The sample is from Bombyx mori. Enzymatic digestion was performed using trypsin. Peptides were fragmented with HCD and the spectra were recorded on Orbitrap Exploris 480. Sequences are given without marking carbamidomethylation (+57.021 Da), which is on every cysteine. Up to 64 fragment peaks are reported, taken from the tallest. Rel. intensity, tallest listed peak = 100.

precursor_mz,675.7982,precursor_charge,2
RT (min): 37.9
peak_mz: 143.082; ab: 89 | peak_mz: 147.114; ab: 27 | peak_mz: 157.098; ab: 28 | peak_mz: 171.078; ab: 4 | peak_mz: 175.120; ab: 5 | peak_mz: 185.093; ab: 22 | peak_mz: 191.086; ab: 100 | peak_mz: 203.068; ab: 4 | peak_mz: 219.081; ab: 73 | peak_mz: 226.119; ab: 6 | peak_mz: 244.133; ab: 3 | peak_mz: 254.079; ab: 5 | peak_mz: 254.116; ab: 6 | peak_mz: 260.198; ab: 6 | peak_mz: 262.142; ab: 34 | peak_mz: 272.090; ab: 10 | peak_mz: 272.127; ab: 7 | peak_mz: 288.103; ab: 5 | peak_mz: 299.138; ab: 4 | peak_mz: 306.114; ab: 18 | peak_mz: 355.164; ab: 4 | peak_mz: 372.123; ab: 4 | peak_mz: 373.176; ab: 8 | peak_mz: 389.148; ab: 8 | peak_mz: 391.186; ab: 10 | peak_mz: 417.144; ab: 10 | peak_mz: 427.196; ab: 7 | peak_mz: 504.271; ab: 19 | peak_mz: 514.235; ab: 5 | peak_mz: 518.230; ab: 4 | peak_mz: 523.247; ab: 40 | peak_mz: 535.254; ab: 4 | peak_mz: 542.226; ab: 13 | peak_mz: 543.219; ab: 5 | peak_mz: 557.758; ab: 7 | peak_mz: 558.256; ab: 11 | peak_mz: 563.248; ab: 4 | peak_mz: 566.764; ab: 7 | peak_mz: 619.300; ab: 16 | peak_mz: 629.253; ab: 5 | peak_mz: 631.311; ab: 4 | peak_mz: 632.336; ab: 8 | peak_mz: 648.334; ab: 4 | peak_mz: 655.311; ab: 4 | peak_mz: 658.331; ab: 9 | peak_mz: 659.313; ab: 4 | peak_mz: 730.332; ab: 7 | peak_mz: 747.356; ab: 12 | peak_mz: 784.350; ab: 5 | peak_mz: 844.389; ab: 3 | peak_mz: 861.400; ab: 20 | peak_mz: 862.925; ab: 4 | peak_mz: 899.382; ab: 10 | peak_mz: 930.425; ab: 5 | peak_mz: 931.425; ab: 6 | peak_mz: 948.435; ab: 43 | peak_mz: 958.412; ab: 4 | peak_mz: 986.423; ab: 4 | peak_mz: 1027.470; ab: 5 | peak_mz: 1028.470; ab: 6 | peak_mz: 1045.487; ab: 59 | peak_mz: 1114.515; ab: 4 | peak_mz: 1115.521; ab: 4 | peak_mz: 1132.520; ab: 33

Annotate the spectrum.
{"y1": 147.114, "int SP-CO": 157.098, "int SP": 185.093, "a2": 191.086, "b2": 219.081, "y2-H2O": 244.133, "int SPS-H2O": 254.116, "y2": 262.142, "int SPS": 272.127, "b3-H2O": 288.103, "int PSN": 299.138, "b3": 306.114, "y3-H2O": 373.176, "y3": 391.186, "int PSNQ": 427.196, "y4": 504.271, "y9 2+": 523.247, "int PSNQD": 542.226, "y10-H2O 2+": 557.758, "y10-NH3 2+": 558.256, "y10 2+": 566.764, "y5": 619.300, "int PSNQDL": 655.311, "y6-NH3": 730.332, "y6": 747.356, "y7": 861.400, "y8-H2O": 930.425, "y8": 948.435, "y9-H2O": 1027.470, "y9-NH3": 1028.470, "y9": 1045.487, "y10-H2O": 1114.515, "y10-H2O isotope": 1115.521, "y10": 1132.520}

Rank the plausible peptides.
SMSPSNQDLEDK, probability 99%